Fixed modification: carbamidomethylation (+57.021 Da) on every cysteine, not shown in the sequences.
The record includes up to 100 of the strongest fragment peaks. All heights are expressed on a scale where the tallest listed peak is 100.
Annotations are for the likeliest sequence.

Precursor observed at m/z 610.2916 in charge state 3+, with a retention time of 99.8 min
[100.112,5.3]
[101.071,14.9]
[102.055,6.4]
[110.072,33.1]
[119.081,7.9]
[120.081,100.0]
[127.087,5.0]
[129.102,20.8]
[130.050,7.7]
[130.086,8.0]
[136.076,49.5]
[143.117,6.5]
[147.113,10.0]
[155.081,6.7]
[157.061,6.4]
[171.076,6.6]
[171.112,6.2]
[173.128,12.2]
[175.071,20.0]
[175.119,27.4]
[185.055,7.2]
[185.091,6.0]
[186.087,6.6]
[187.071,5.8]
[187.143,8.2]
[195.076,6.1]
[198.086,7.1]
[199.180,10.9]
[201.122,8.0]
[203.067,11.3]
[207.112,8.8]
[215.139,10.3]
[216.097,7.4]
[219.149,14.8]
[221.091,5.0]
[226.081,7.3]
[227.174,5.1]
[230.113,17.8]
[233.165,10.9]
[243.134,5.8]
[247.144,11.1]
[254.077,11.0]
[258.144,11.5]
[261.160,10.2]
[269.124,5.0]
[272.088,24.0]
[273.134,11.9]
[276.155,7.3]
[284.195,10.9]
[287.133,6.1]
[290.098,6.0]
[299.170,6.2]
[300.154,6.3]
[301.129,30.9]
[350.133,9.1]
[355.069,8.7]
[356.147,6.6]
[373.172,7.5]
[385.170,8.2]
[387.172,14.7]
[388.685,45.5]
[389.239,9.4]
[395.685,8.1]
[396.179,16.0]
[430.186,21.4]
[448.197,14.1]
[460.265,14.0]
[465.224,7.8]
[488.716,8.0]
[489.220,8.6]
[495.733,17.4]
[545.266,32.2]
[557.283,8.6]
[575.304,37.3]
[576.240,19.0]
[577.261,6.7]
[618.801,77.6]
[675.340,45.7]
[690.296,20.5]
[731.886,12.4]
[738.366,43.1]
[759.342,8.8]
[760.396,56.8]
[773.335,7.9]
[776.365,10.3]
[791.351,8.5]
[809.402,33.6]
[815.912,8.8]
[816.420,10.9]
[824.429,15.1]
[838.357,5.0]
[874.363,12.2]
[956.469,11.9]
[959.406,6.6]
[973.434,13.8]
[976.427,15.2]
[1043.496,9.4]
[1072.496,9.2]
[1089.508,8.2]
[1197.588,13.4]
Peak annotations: 147.113 y1; 276.155 y2; 389.239 y3; 575.304 y5; 738.366 y6; 809.402 y7; 956.469 y8; 1043.496 y9; 1197.588 y11; 203.067 b2; 290.098 b3; 129.102 y1-H2O; 130.086 y1-NH3; 258.144 y2-H2O; 185.055 b2-H2O; 272.088 b3-H2O; 385.170 b4-H2O; 175.071 a2; 269.124 int TQG-H2O; 287.133 int TQG; 300.154 int GEL; 350.133 int YGE; 101.071 Imm-Q; 102.055 Imm-E; 120.081 Imm-F; 136.076 Imm-Y
Assignment: DSSITQGPSFAYGELEK
Chance of being right: 99%
Modifications: none; Chemical formula: C80H121N19O30; Calculated mass: 1827.8527 Da; Error: +0.2 ppm; Matched intensity: 33%; Backbone bonds with an ion: 11 of 16; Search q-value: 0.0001; Protein match: Myosin-11 (Myh11, A0A338P6K2); Residues the ladder does not order: D1-S2, I4-Q6, G7-P8, G13-E14

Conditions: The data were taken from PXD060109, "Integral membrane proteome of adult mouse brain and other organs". The sample was taken from Mus musculus. Recorded for this sample: genotype: wild type; material: bladder; extract: integral membrane fraction (carbonate-extracted); time: adult. Proteins were digested with trypsin.